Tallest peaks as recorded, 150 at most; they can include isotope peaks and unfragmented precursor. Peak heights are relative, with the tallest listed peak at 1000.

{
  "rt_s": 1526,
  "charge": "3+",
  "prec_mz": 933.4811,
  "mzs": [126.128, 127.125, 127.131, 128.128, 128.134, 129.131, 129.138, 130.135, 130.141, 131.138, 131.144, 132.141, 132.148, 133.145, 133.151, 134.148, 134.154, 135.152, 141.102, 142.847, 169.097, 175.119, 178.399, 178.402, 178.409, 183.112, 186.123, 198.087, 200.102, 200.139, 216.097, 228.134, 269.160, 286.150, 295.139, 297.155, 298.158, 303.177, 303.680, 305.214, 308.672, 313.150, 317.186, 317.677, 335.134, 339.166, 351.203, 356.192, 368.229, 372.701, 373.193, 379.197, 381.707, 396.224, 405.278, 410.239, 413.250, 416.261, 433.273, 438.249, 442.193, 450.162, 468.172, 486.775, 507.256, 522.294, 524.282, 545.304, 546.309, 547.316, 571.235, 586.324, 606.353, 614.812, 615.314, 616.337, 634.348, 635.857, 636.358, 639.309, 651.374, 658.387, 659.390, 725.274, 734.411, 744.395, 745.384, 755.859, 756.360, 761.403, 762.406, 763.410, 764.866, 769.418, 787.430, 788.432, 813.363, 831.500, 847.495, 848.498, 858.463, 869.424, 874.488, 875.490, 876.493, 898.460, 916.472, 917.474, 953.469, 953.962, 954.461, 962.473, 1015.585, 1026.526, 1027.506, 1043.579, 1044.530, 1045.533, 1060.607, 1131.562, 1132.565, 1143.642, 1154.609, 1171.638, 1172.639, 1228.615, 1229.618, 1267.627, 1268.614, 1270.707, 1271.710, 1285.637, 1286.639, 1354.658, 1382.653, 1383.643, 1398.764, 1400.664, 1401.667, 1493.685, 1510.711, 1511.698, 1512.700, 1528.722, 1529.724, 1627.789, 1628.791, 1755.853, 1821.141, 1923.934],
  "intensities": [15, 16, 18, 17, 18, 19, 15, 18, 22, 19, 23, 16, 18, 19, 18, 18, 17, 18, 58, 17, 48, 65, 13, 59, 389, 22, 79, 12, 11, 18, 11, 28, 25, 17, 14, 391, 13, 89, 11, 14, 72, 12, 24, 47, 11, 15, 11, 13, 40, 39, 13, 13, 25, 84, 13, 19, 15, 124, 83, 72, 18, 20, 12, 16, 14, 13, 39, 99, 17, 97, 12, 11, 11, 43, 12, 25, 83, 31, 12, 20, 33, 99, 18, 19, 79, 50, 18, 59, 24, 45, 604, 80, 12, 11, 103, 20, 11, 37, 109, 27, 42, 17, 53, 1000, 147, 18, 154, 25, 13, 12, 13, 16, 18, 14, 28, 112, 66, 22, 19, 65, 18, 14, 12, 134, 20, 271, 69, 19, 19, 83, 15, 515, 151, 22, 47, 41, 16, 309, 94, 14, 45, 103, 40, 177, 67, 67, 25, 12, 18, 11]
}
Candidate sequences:
#1 [TMTpro]-QNSQLPAQVQN[Deamidated]GPSQEELEIQR: 99%
Theoretical neutral mass: 2797.4167 Da | Precursor mass error: +1.7 ppm | Intensity explained: 83% | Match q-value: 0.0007 | Protein match: Protein enabled homolog (ENAH, Q8N8S7) | Protein positions: 123-144 | Taxon: Homo sapiens | Neutral mass: 2797.421 Da | Residues the ladder does not order: P6-A7
Annotation:
126.128: tag reporter
127.125: tag reporter
127.131: tag reporter
128.128: tag reporter
128.134: tag reporter
129.131: tag reporter
129.138: tag reporter
130.135: tag reporter
130.141: tag reporter
131.138: tag reporter
131.144: tag reporter
132.141: tag reporter
132.148: tag reporter
133.145: tag reporter
133.151: tag reporter
134.148: tag reporter
134.154: tag reporter
135.152: tag reporter
141.102: int PA-CO
169.097: int PA
175.119: y1
198.087: int SQ-H2O
200.102: int AQ
200.139: int QV-CO
216.097: int SQ
228.134: int QV
286.150: y2-NH3
295.139: int PSQ-H2O
297.155: int PAQ
298.158: int PAQ isotope
303.177: y2
305.214: intact tag
313.150: int PSQ
356.192: int QVQ
396.224: int PAQV
405.278: a1
410.239: int QLPA
416.261: y3
433.273: b1
442.193: int PSQE
524.282: int PAQVQ
545.304: y4
546.309: y4 isotope
547.316: b2
571.235: int PSQEE
606.353: a3
614.812: y10++
615.314: y10++ isotope
616.337: b3-H2O
634.348: b3
639.309: int PAQVQN[Deamidated]
658.387: y5
659.390: y5 isotope
734.411: a4
744.395: b4-H2O
745.384: b4-NH3
755.859: y13-H2O++
756.360: y13-H2O++ isotope
762.406: b4
763.410: b4 isotope
764.866: y13++
769.418: y6-H2O
787.430: y6
788.432: y6 isotope
847.495: a5
848.498: a5 isotope
858.463: b5-NH3
869.424: y15-H2O++
875.490: b5
876.493: b5 isotope
898.460: y7-H2O
916.472: y7
917.474: y7 isotope
953.469: y17-H2O++
962.473: y17++
1015.585: a7
1026.526: y8-H2O
1027.506: y8-NH3
1043.579: b7
1044.530: y8
1045.533: y8 isotope
1131.562: y9
1132.565: y9 isotope
1143.642: a8
1154.609: b8-NH3
1171.638: b8
1172.639: b8 isotope
1228.615: y10
1229.618: y10 isotope
1267.627: y11-H2O
1268.614: y11-NH3
1270.707: b9
1271.710: b9 isotope
1285.637: y11
1286.639: y11 isotope
1382.653: y12-H2O
1398.764: b10
1400.664: y12
1401.667: y12 isotope
1510.711: y13-H2O
1511.698: y13-NH3
1512.700: y13-NH3 isotope
1528.722: y13
1529.724: y13 isotope
1627.789: y14
1628.791: y14 isotope
1755.853: y15
1923.934: y17

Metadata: Sample source (organism): Homo sapiens. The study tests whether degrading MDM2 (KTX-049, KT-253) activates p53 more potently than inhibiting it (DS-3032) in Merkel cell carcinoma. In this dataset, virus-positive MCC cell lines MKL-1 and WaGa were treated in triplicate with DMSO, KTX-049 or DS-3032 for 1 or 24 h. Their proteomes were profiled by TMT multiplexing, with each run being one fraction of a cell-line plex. The sample was digested using trypsin. Note that the data were acquired on Orbitrap Fusion Lumos with HCD fragmentation.